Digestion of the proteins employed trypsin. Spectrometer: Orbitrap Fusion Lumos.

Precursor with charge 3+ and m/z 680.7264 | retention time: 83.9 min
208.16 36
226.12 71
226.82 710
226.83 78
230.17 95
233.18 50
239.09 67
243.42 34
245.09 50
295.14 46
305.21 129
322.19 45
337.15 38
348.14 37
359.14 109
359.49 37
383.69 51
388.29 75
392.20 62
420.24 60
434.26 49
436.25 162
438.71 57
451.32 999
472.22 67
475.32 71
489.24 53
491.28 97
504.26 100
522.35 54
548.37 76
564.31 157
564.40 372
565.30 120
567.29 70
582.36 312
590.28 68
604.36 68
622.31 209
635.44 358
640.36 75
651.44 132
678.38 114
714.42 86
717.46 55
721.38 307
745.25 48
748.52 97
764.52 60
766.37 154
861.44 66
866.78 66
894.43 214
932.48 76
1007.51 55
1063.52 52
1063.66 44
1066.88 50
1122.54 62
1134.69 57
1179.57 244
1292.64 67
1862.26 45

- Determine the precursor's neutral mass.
  2039.157 Da, which is the difference m/z − 1.00728 multiplied by 3.

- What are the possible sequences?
  [+304.2071]-MQSDQLDGLIALK[+304.2071] [secure]

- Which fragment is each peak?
  305.21 [whole tag], 436.25 [b(1)], 451.32 [y(1)], 564.31 [b(2)], 564.40 [y(2)], 635.44 [y(3)], 748.52 [y(4)], 766.37 [b(4)], 894.43 [b(5)], 1007.51 [b(6)], 1122.54 [b(7)], 1179.57 [b(8)], 1292.64 [b(9)]

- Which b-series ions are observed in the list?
  b1, b2, b4, b5, b6, b7, b8 and b9.

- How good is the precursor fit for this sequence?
  The error is -0.4 ppm, given a calculated m/z of 680.7267.

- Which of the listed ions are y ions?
  y1, y2, y3 and y4.

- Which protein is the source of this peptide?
  Transcriptional regulator, LysR family (lysR, Q6MPF3), residues 1 to 13.